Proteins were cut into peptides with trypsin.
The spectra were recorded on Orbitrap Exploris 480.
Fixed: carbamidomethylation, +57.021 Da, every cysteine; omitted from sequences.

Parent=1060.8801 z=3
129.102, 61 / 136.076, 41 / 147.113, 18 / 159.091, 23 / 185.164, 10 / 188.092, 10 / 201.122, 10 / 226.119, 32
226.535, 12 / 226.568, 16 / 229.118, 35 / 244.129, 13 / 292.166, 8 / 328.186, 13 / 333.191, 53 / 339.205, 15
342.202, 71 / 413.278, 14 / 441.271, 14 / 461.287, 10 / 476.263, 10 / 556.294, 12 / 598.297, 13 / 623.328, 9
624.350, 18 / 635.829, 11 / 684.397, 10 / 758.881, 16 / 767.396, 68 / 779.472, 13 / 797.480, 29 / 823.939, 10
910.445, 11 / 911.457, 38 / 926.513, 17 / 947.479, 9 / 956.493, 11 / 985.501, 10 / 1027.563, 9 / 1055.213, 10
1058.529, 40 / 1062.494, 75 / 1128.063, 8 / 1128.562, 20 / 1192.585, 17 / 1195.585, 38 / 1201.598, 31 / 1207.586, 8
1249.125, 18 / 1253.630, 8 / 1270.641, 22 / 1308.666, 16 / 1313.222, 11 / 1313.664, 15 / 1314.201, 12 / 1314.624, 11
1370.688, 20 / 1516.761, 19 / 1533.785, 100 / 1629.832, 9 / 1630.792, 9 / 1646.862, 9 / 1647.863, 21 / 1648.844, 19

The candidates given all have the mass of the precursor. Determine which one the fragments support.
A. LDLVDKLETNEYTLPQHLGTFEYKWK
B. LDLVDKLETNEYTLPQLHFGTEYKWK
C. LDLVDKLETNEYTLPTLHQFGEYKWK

Answer: B, LDLVDKLETNEYTLPQLHFGTEYKWK.

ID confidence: 99%
Identified fragments:
y12: 1533.785
b3: 342.202
y12++: 767.396
y1-H2O: 129.102
y2: 333.191
immonium Y: 136.076
y8: 1058.529
y7: 911.457
y9: 1195.585
b2: 229.118
internal PQ: 226.119
b7: 797.480
immonium W: 159.091
b11: 1270.641
b14: 1647.863
y18++ 13C: 1128.562
y22++: 1370.688
b13-H2O: 1516.761
y20++: 1249.125
y4: 624.350
y1: 147.113
b8: 926.513
y19++: 1192.585
y10: 1308.666
b13-H2O++: 758.881
internal LPQ: 339.205
b4: 441.271
a4: 413.278
y9++: 598.297
b7-H2O: 779.472
internal DLV: 328.186
internal DK: 244.129
b5: 556.294
b11++: 635.829
b6: 684.397
p-NH3+++: 1055.213
y13++: 823.939
internal PQLH: 476.263
a2: 201.122
y3: 461.287
y15-NH3++: 947.479
b14-H2O: 1629.832
internal PQLHF: 623.328
b9: 1027.563
y13: 1646.862
y18++: 1128.063
internal YK: 292.166
b11-NH3: 1253.630